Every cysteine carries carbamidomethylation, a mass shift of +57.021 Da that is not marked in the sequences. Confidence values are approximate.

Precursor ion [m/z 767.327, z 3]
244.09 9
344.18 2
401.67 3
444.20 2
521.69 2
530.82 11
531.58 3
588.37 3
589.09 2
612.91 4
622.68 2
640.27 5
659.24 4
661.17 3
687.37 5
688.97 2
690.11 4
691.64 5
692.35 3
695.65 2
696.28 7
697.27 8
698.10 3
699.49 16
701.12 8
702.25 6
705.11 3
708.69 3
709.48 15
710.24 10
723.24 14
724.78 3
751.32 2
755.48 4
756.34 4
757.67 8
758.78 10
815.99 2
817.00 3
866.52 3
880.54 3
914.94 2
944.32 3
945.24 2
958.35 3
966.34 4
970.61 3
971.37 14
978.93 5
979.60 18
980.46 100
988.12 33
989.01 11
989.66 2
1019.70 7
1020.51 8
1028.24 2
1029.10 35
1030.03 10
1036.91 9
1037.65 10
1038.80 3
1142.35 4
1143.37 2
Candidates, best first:
  VQSQEETRS[Phospho]DEEDRASEPK (more likely than not)
  VQSQEET[Phospho]RSDEEDRASEPK (less likely)
The site of the modification is ambiguous.
Ions assigned (first sequence):
244.09,y2
687.37,y6
530.82,y9^2
588.37,y10^2
1036.91,y17^2
958.35,b8
1029.10,b17^2
622.68,y11-H3PO4^2
751.32,y13-H3PO4^2
944.32,y16-H3PO4^2
988.12,y17-H3PO4^2
1142.35,b10-H3PO4
758.78,b13-H3PO4^2
979.60,b17-H3PO4^2
1143.37,b10-H3PO4 isotope

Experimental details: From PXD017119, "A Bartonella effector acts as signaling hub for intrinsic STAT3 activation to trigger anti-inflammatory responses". The sample originates from Mus musculus. Mass spectrometer: LTQ Orbitrap Elite. Low-resolution MS/MS; allow 0.5 m/z on fragment masses.